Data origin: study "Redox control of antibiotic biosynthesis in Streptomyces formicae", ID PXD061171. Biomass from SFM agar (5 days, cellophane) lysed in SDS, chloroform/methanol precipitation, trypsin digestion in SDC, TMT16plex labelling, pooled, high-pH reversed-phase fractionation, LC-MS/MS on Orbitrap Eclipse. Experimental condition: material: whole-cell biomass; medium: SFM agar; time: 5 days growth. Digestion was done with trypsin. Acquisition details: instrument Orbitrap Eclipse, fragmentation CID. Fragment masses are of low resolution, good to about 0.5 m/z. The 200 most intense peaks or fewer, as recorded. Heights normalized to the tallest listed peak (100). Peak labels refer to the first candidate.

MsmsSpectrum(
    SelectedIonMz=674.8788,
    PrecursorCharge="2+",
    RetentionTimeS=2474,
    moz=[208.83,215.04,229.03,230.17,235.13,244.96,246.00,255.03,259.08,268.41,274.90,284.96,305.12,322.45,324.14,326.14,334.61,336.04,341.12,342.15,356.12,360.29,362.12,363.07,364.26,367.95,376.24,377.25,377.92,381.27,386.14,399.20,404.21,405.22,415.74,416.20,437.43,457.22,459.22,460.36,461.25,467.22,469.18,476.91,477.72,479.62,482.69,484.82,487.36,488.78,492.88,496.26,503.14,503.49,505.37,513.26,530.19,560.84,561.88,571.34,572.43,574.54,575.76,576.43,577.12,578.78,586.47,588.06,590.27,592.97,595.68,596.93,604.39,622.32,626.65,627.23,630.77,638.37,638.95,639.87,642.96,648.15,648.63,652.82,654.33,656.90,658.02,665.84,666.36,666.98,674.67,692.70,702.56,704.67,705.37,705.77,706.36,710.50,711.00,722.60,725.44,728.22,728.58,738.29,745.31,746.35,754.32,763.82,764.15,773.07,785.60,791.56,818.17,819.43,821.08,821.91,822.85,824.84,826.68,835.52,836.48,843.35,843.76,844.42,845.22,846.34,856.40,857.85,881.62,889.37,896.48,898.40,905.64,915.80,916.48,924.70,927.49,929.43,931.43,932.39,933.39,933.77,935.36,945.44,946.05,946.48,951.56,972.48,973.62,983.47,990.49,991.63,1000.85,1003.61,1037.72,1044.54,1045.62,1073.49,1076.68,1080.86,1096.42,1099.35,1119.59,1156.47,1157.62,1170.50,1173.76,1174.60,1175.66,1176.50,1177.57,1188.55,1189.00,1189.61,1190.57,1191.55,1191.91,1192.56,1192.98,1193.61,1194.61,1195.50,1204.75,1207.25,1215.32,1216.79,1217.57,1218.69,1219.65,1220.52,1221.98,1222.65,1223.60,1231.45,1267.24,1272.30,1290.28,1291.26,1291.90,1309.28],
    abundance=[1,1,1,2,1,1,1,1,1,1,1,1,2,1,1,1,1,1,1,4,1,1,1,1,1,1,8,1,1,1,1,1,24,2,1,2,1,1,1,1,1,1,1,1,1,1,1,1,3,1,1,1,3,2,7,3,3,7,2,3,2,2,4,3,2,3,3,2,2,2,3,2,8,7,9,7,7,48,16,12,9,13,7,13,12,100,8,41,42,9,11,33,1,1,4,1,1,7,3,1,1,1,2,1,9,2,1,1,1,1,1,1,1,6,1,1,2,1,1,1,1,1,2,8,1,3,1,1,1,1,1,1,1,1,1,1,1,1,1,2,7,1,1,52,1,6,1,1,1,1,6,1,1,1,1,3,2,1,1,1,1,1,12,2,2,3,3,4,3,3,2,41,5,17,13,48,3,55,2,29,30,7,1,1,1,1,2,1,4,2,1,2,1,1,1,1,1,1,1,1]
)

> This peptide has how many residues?
A total of 10 residues.

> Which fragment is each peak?
530.19: y5 | 745.31: y7 +TN | 844.42: y8 +V | 945.44: y9 +T | 404.21: b1 +(tmtpro)-V | 505.37: b2 +T | 604.39: b3 +V | 705.37: b4 +T | 819.43: b5 +N | 933.39: b6 +N | 990.49: b7 +G | 1174.60: b9 +PS | 342.15: y3-NH3 | 513.26: y5-NH3 | 627.23: y6-NH3 | 487.36: b2-H2O | 586.47: b3-H2O | 1157.62: b9-NH3 | 376.24: a1 | 576.43: a3 | 665.84: prec-H2O++ | 405.22: b1 M+1 | 746.35: y7 M+1 | 991.63: b7 M+1 | 1175.66: b9 M+1

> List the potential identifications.
(tmtpro)-VTVTNNGPSR
ID confidence: 0.99
Next best: n/a

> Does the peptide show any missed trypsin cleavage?
Missed sites: 0.

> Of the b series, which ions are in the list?
b1, b2, b3, b4, b5, b6, b7 and b9.